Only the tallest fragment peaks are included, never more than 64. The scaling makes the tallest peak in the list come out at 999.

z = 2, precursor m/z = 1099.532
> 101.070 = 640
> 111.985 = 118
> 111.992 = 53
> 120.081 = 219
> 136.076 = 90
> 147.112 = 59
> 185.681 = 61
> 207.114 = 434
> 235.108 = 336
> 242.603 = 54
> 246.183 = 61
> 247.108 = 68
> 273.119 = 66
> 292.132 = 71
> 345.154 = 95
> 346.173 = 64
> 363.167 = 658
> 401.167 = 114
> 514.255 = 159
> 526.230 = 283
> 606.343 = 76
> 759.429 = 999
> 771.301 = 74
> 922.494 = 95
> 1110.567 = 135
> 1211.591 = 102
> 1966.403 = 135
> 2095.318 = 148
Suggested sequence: SFQYVTFNTGMYPSSEIVK, 0.99
Mods: none | Elemental formula: C101H148N22O31S | Intensity explained: 83% | Cleavages seen: 9 of 18 | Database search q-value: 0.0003 | Source protein: Lipoprotein (TPE_2011, S5ZVZ0) | Measured neutral mass: 2197.049 Da | Stretches of unproven order: S1-F2, V5-N8, G10-M11, P13-I17
Annotated peaks: 147.112 = y1 +K, 246.183 = y2 +V, 759.429 = y7, 922.494 = y8 +Y, 1110.567 = y10 +GM, 1211.591 = y11 +T, 235.108 = b2 +SF, 363.167 = b3 +Q, 526.230 = b4 +Y, 345.154 = b3-18, 207.114 = a2, 273.119 = int. NTG, 401.167 = int. PSSE, 514.255 = int. PSSEI, 101.070 = immonium Q, 120.081 = immonium F, 136.076 = immonium Y

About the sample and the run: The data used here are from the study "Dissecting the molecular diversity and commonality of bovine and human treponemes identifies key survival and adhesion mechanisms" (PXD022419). The sample: organism: Treponema pedis; material: cell pellet. Digestion of the proteins employed trypsin. The instrument in this experiment was Q Exactive.